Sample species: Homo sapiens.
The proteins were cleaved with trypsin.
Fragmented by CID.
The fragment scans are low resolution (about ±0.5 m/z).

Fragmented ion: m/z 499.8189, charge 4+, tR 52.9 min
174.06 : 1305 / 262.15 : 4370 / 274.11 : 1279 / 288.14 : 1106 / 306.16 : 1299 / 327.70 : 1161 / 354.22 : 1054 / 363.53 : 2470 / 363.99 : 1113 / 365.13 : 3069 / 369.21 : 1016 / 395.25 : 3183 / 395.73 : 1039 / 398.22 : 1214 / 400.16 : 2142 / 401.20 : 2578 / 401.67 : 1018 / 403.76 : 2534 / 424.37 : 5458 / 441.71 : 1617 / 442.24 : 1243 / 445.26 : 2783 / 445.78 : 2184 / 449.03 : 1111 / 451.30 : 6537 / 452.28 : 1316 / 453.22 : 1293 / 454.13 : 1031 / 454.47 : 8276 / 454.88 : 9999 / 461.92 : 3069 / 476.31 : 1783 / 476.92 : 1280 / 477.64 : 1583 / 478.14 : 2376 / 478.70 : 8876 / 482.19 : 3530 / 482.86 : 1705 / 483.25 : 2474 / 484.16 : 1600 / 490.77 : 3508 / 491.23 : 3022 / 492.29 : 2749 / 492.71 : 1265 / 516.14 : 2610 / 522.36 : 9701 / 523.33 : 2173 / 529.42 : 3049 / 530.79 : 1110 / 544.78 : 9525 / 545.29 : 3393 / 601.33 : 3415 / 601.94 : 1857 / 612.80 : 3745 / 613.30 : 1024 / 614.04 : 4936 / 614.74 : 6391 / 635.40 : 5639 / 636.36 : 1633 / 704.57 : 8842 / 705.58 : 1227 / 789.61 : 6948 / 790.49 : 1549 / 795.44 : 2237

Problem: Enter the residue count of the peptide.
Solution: 9 residues in total.

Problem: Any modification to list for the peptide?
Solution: Yes, the peptide bears a TMTpro tag on the N-terminus, a TMTpro tag on K1, carbamidomethylation on C6 and a TMTpro tag on K9.

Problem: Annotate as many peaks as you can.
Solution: y1 = 451.30; y2 = 522.36; y3 = 635.40; y4 = 795.44; y4++ = 398.22; b1++ = 369.21; b3++ = 476.31; b4++ = 544.78; b5++ = 601.33; y5++ or b6+++ = 454.88; y1 13C = 452.28; y3 13C = 636.36

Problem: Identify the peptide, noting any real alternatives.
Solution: (tmtpro)-K(tmtpro)LTHLC(cam)LAK(tmtpro)
Posterior probability: 99%

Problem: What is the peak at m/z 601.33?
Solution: m/z 601.33, ion b5++, the first 5 residues (KLTHL), charge 2+.